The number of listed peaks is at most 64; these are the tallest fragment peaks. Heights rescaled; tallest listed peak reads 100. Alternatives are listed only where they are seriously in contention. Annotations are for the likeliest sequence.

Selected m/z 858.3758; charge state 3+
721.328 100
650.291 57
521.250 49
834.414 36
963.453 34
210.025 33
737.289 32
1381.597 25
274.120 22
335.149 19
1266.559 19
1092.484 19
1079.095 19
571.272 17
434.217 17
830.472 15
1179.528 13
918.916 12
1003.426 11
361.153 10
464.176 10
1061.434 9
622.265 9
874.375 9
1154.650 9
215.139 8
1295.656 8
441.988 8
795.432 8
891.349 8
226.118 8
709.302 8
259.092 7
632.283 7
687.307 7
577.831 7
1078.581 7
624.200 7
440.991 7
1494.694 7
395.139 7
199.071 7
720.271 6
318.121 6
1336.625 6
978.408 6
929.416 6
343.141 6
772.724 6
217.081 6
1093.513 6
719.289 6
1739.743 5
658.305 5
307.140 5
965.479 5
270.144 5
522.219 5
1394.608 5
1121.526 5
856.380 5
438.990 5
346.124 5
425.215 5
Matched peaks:
  721.328 y6
  650.291 y5
  521.250 y4
  834.414 y7
  963.453 y8
  737.289 b6
  1381.597 y12
  274.120 b2
  335.149 y2
  1266.559 y11
  571.272 int(PGSTLD)
  434.217 y3
  1179.528 y10
  918.916 y17++
  361.153 b3
  464.176 int(SFND)
  1061.434 b10-H2O
  622.265 b5
  215.139 int(TL)
  709.302 a6
  259.092 int(EE)
  632.283 y5-H2O
  395.139 int(C(+57.02)SF)
  199.071 int(SE-H2O)
  720.271 b6-NH3
  318.121 y2-NH3
  343.141 b3-H2O
  217.081 int(SE)
  346.124 int(SEE)
Candidate peptides:
#1 IC(+57.02)SFNDPGSTLDSSEELAESVC(+57.02)R: 0.99
Modified residues: carbamidomethylation on C2 and carbamidomethylation on C22
Formula: C104H165N29O43S2
Calculated monoisotopic mass: 2572.1057 Da
Matched intensity: 66%
Backbone bonds with an ion: 14 of 22
Measured neutral mass: 2572.106 Da

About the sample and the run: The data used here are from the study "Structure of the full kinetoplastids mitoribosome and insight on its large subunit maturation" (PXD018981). Organisms in this study: Leishmania tarentolae and Trypanosoma cruzi cruzi. Cryo-EM study of mitoribosomes purified from the kinetoplastid parasites Leishmania tarentolae and Trypanosoma cruzi. Proteomics of the purified mitoribosome samples identifies their protein composition. The two species are analysed separately, without a treatment comparison. Spectra from Q Exactive.